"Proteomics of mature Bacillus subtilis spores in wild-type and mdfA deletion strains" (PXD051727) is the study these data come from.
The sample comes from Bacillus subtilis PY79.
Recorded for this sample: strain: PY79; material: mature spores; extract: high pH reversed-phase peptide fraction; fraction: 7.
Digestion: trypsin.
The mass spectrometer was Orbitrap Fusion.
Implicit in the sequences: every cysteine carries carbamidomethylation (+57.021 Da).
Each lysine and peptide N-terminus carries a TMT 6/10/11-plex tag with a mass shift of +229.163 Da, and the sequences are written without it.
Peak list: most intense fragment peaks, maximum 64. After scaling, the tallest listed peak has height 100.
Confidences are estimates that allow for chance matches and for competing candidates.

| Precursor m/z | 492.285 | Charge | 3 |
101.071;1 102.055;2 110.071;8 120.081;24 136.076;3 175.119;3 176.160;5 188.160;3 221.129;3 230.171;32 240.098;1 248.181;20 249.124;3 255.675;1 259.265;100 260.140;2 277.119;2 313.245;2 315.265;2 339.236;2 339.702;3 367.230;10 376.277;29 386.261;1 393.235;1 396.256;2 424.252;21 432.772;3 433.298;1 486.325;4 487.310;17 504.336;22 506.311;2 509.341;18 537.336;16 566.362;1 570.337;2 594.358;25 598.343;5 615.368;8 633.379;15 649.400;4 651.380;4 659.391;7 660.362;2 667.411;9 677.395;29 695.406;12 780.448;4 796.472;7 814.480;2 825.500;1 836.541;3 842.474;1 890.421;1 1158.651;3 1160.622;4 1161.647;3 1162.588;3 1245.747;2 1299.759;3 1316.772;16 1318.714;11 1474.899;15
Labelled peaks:
mz,ion
101.07,Imm-Q
102.06,Imm-E
110.07,Imm-H
120.08,Imm-F
221.13,int TF-CO
230.17,whole tag
249.12,int TF
277.12,int FE
339.24,a1
367.23,b1
376.28,y1
396.26,a2
424.25,b2
486.33,y2-H2O
487.31,y2-NH3
504.34,y2
509.34,a3
537.34,b3
566.36,a4
594.36,b4
615.37,y3-H2O
633.38,y3
667.41,a5
677.40,b5-H2O
695.41,b5
780.45,y4
814.48,a6
842.47,b6
Candidate: HGLGTFEQK, firm
Modified residues: only the fixed ones
Monoisotopic mass: 1473.8346 Da
Explained intensity: 57%
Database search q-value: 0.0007
Observed mass: 1473.833 Da